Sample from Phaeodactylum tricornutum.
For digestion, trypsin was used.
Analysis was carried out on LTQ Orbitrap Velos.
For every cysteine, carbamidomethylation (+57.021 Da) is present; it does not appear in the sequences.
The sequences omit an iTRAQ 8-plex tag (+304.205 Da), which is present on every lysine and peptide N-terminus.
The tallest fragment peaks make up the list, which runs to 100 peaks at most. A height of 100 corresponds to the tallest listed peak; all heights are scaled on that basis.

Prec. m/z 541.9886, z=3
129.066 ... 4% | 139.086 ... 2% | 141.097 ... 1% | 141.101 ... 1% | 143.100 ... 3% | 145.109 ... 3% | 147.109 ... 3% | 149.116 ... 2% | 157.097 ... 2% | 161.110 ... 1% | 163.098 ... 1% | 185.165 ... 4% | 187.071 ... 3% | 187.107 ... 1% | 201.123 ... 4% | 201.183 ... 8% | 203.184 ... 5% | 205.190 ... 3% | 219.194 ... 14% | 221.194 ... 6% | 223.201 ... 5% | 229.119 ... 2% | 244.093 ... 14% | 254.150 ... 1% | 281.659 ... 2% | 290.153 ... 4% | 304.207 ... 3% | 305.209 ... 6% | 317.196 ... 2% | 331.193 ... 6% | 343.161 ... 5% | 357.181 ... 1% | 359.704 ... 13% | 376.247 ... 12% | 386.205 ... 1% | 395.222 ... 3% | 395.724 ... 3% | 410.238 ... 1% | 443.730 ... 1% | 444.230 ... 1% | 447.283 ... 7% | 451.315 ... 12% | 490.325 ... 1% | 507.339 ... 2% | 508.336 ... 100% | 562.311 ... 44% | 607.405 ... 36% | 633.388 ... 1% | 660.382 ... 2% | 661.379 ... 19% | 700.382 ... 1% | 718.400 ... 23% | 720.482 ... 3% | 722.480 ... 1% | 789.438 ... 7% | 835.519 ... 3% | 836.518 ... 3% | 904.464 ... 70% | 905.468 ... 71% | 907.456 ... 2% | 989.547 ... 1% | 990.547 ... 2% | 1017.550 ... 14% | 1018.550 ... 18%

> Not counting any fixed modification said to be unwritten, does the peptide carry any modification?
None to report.

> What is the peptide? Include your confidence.
AADVGADLVGK
Conf.: 0.99

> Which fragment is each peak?
* 129.066 = GA internal
* 157.097 = VG internal
* 187.071 = AD internal
* 201.123 = DL-CO internal
* 229.119 = DL internal
* 244.093 = GAD internal
* 304.207 = y3^2
* 305.209 = whole tag
* 343.161 = ADVG internal
* 376.247 = b1
* 447.283 = b2
* 451.315 = y1
* 490.325 = y2-H2O
* 508.336 = y2
* 562.311 = b3
* 607.405 = y3
* 633.388 = a4
* 661.379 = b4
* 700.382 = b5-H2O
* 718.400 = b5
* 720.482 = y4
* 789.438 = b6
* 835.519 = y5
* 836.518 = y5 13C
* 904.464 = b7
* 905.468 = b7 13C
* 989.547 = a8
* 1017.550 = b8